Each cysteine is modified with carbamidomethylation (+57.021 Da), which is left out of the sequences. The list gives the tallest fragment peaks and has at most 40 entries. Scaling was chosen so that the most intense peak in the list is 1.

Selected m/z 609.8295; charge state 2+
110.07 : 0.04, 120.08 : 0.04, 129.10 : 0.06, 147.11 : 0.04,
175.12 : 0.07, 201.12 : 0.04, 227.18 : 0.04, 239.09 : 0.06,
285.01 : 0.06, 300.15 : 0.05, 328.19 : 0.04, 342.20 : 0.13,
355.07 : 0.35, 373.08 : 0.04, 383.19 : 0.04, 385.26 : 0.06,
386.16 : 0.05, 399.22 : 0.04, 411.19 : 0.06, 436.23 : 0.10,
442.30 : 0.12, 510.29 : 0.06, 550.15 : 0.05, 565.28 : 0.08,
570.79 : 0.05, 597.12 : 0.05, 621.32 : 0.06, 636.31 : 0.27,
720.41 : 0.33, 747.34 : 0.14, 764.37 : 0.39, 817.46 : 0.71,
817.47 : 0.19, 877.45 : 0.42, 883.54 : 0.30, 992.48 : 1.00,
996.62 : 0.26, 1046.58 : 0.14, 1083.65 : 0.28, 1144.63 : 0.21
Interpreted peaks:
| m/z | ion |
|---|---|
| 175.12 | y1 |
| 436.23 | y4 |
| 636.31 | y6 |
| 764.37 | y7 |
| 877.45 | y8 |
| 992.48 | y9 |
| 227.18 | b2 |
| 342.20 | b3 |
| 747.34 | y7-NH3 |
| 120.08 | imm F |
Rank 1: ILDLQAEGFGR
Conf.: very strong, 99%
Competing matches: none found
Modified residues: none
Formula: C54H87N15O17
Error: +3.3 ppm
Explained intensity: 40%
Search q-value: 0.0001
Protein: Uncharacterized protein (CHLRE_13g589167v5, A0A2K3D117)
Residues: 367-377
Observed mass: 1217.644 Da
Residues the ladder does not order: A6-E7, G8-G10

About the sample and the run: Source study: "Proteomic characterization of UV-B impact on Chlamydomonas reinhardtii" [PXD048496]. Material from Chlamydomonas reinhardtii was analysed. Sample conditions: material: cells, membrane-enriched pellet; treatment: UV-B; time: 16 h; medium: High Salt Medium. Proteins were cut into peptides with trypsin. Measured on Q Exactive HF.